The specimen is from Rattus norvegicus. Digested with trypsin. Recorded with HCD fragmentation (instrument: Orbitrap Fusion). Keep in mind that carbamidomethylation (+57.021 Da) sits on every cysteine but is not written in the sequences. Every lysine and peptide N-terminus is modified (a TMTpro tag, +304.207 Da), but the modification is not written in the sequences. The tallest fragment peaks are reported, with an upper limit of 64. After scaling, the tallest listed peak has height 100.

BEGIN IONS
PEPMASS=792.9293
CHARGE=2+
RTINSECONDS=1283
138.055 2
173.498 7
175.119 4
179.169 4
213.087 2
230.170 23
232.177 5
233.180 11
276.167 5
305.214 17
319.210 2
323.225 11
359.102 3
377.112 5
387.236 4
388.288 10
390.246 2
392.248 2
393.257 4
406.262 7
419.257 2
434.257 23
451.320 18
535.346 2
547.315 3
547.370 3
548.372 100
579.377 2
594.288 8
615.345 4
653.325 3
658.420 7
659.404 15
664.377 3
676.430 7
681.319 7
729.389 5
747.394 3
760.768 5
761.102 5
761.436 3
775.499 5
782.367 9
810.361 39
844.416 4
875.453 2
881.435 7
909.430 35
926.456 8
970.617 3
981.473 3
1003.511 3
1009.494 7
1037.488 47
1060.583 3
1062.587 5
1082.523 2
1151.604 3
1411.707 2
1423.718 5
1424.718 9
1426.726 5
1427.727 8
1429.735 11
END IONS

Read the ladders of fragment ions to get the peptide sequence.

The precursor m/z of 792.9293 at charge 2+ translates to a neutral mass of 1583.844 Da.

Stepping through the y ions from the C-terminus, beginning from water plus a proton (19.018):
y1 451.320: +432.302 = K(+304.21)
y2 548.372: +97.052 = P
y3 676.430: +128.058 = Q
y4 775.499: +99.069 = V
y? 1151.604: +376.105 = a gap of unknown composition
From the last y ion to the whole peptide (MH+): 433.25 = E with the terminal +304.21

b ladder, read from the N-terminal end, beginning with a proton (1.007):
b1 434.257: +433.250 = E with the terminal +304.21
b2 594.288: +160.031 = C(+57.02)
b3 681.319: +87.031 = S
b4 810.361: +129.042 = E
b5 909.430: +99.069 = V
b6 1037.488: +128.058 = Q
Last b ion to MH+ minus water: 529.35 = a gap consistent with K(+304.21) + P

The matched peptide is ECSEVQPK, calculated mass 1583.847 Da.

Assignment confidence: 99%
Fragment matches:
cleaved tag: 305.214
internal CSE-H2O: 359.102
internal CSE: 377.112
a1: 406.262
b1: 434.257
y1: 451.320
y2: 548.372
b2: 594.288
a3: 653.325
y3-H2O: 658.420
y3-NH3: 659.404
y3: 676.430
b3: 681.319
y4: 775.499
a4: 782.367
b4: 810.361
a5: 881.435
b5: 909.430
a6: 1009.494
b6: 1037.488
y7: 1151.604